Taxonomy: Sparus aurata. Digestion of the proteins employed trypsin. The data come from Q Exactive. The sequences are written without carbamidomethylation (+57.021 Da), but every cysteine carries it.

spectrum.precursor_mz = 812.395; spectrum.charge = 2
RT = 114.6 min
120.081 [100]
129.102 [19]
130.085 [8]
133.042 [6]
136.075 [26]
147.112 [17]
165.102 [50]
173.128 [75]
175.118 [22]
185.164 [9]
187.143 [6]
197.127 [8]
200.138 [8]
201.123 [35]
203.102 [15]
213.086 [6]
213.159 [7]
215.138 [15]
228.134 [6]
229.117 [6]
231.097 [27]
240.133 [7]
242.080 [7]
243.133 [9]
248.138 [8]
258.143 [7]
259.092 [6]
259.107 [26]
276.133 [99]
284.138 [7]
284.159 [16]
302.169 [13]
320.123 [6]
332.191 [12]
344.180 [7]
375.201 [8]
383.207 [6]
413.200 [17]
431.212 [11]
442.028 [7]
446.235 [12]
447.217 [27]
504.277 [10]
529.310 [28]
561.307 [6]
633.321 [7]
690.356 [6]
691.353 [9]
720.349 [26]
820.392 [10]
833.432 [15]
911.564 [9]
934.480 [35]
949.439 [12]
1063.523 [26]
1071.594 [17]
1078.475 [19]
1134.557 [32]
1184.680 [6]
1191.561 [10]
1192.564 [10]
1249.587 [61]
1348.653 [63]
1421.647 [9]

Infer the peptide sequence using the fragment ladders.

From precursor m/z 812.395 and charge 2+, the neutral mass comes to 1622.775 Da.

y ions in order from the C-terminus, measured from water plus a proton (19.018):
y1 175.118: +156.100 = R
y? 504.277: +329.159 = a gap that this step does not resolve
y? 633.321: +129.044 = E
y? 720.349: +87.028 = S
y? 833.432: +113.083 = L/I
y? 934.480: +101.048 = T
y? 1063.523: +129.043 = E
y? 1134.557: +71.034 = A
y? 1249.587: +115.030 = D
y? 1348.653: +99.066 = V
Delta mass, final y ion to intact peptide (MH+): 275.13 = a gap that may be F + Q, or K + M(+15.99) (this step gives no order)

Beginning at a proton (1.007), read the b ions from the N-terminus:
b2 276.133: +275.126 = a gap that may be F + Q, or K + M(+15.99) (this step gives no order)
b3 375.201: +99.068 = V

Partial sequence: (275.126 Da)VDAETLSE(329.159 Da)R. L is written for L/I.

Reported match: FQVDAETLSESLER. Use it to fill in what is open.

275.126: FQ, 275.127 by calculation
329.159: SLE, 329.159 by calculation
Calculated mass 1622.779 Da; observed 1622.775 Da.

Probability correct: 0.99
Peak assignments:
* 120.08 = imm. F
* 173.13 = internal LS-CO
* 175.12 = y1
* 187.14 = internal TL-CO
* 197.13 = internal TL-H2O
* 200.14 = internal QV-CO
* 201.12 = internal LS
* 203.10 = internal ET-CO
* 213.09 = internal ET-H2O
* 215.14 = internal TL
* 228.13 = internal QV
* 231.10 = internal ET
* 243.13 = internal LE
* 248.14 = a2
* 259.11 = b2-NH3
* 276.13 = b2
* 284.16 = internal TLS-H2O
* 302.17 = internal TLS
* 344.18 = internal ETL
* 375.20 = b3
* 431.21 = internal ETLS
* 504.28 = y4
* 633.32 = y5
* 720.35 = y6
* 833.43 = y7
* 934.48 = y8
* 1063.52 = y9
* 1134.56 = y10
* 1249.59 = y11
* 1348.65 = y12